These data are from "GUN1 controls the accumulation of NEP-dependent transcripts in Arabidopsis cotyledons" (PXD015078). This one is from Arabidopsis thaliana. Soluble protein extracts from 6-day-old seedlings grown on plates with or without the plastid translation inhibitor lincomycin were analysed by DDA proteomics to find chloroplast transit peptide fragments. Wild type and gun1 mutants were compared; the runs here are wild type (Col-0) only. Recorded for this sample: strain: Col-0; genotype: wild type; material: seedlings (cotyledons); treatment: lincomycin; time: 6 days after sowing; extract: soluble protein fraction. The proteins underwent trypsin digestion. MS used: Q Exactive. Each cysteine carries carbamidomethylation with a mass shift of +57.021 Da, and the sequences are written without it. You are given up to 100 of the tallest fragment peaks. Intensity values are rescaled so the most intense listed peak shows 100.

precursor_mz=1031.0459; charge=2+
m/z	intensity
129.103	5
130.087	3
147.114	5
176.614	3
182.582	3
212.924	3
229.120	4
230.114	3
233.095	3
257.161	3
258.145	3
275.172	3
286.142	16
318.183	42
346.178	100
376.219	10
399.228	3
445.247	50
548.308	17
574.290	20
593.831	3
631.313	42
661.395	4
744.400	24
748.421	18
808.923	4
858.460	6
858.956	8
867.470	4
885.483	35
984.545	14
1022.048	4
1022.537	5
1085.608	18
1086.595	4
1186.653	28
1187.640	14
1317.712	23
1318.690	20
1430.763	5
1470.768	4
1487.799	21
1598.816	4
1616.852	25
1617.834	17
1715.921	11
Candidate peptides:
1. [+27.9949]-FGIVEGLMTTVHSITATQK (90%)
Formula: C91H149N23O29S | Monoisotopic mass: 2060.0612 Da | Mass error: +7.8 ppm | Cleavages seen: 16 of 18 | Measured neutral mass: 2060.077 Da | Order not shown by the fragments: F1-G2, T15-A16
Identified fragments: 147.114 is y(1)+; 275.172 is y(2)+; 376.219 is y(3)+; 548.308 is y(5)+; 661.395 is y(6)+; 748.421 is y(7)+; 885.483 is y(8)+; 984.545 is y(9)+; 1085.608 is y(10)+; 1186.653 is y(11)+; 593.831 is y(11)++; 1317.712 is y(12)+; 1430.763 is y(13)+; 1487.799 is y(14)+; 1616.852 is y(15)+; 808.923 is y(15)++; 1715.921 is y(16)+; 858.460 is y(16)++; 233.095 is b(2)+; 346.178 is b(3)+; 445.247 is b(4)+; 574.290 is b(5)+; 631.313 is b(6)+; 744.400 is b(7)+; 129.103 is y(1)-H2O+; 130.087 is y(1)-NH3+; 257.161 is y(2)-H2O+; 258.145 is y(2)-NH3+; 867.470 is y(8)-H2O+; 1470.768 is y(14)-NH3+; 1598.816 is y(15)-H2O+; 318.183 is a(3)+; 1022.048 is prec-H2O++; 1022.537 is prec-NH3++; 229.120 is internal VE; 230.114 is internal TQ; 286.142 is internal VEG; 399.228 is internal GIVE; 858.956 is y(16)++ isotope